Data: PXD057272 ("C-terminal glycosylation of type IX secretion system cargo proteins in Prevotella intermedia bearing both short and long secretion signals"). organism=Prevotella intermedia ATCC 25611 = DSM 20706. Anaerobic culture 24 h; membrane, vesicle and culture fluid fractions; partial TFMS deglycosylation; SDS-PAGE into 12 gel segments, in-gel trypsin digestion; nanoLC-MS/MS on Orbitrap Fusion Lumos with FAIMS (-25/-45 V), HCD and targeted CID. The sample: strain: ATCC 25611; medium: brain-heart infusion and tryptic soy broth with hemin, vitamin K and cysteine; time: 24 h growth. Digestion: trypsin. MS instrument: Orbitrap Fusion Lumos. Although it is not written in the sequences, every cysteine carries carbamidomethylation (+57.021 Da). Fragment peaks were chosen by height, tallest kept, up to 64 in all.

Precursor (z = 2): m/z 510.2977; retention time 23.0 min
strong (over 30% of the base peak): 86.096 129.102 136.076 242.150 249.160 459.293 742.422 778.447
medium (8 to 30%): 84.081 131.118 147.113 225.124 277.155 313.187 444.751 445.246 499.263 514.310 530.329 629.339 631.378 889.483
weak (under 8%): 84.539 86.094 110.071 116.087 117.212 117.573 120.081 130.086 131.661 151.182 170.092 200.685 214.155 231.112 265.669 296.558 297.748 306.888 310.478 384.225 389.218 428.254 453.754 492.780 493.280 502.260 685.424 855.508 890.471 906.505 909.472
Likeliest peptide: IQFTAPSKK
Posterior probability: 0.99
Alternatives: none found
PTMs: none
Precursor error: -0.3 ppm
Explained intensity: 59%
Bond coverage: 6 of 8
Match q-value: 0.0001
Order not shown by the fragments: P6-K8
Labelled peaks: 86.096 (immonium L/I), 778.447 (y7), 242.150 (b2), 459.293 (y4), 129.102 (y1-H2O), 631.378 (y6), 225.124 (b2-NH3), 313.187 (int PSK), 445.246 (y8-NH3++), 530.329 (y5), 444.751 (y8-H2O++), 147.113 (y1), 889.483 (y8-NH3), 84.081 (immonium K-NH3), 214.155 (a2), 453.754 (y8++), 906.505 (y8), 130.086 (y1-NH3), 384.225 (int APSK), 120.081 (immonium F), 389.218 (b3), 265.669 (y5++)
Likely co-fragmented peptide: YIIDNRPK (2+, m/z 509.79): 277.155 (b2), 514.310 (y4), 629.339 (y5), 742.422 (y6), 855.508 (y7)